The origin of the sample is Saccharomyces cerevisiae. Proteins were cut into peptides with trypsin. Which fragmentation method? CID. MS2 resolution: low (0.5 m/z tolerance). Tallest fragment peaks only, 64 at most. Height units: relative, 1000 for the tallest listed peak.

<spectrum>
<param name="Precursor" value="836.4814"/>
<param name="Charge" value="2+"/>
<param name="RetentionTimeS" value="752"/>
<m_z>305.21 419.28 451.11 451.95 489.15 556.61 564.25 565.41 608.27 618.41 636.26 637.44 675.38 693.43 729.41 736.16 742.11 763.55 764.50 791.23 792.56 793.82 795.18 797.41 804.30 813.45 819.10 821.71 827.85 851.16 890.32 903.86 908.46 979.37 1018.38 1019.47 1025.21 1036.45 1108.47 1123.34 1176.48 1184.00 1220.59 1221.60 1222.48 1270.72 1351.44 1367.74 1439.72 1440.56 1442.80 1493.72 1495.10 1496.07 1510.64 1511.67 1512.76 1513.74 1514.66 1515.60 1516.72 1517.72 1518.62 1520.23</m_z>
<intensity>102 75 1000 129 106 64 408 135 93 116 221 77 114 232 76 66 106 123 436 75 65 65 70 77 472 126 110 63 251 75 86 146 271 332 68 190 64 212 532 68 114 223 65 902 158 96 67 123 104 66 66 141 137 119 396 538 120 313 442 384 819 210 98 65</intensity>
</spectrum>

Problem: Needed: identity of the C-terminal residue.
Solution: K (lysine).

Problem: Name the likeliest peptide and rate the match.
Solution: {"(itraq8)-PSFQSQEIK(itraq8)": "99%"}

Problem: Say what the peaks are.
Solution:
451.11 → y1
451.95 → y1 13C
489.15 → b2
564.25 → y2
565.41 → y2 13C
608.27 → a3
618.41 → b3-H2O
636.26 → b3
637.44 → b3 13C
675.38 → y3-H2O
693.43 → y3
764.50 → b4
851.16 → b5
908.46 → y5
979.37 → b6
1018.38 → y6-H2O
1019.47 → y6-NH3
1036.45 → y6
1108.47 → b7
1221.60 → b8
1222.48 → b8 13C
1270.72 → y8

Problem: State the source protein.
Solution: Phosphoribosylformylglycinamidine synthase (ADE6, P38972), residues 1006 to 1014.

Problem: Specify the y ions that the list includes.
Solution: y1, y2, y3, y5, y6 and y8.

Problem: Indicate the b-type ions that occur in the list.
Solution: b2, b3, b4, b5, b6, b7 and b8.

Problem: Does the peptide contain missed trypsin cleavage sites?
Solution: The peptide contains none.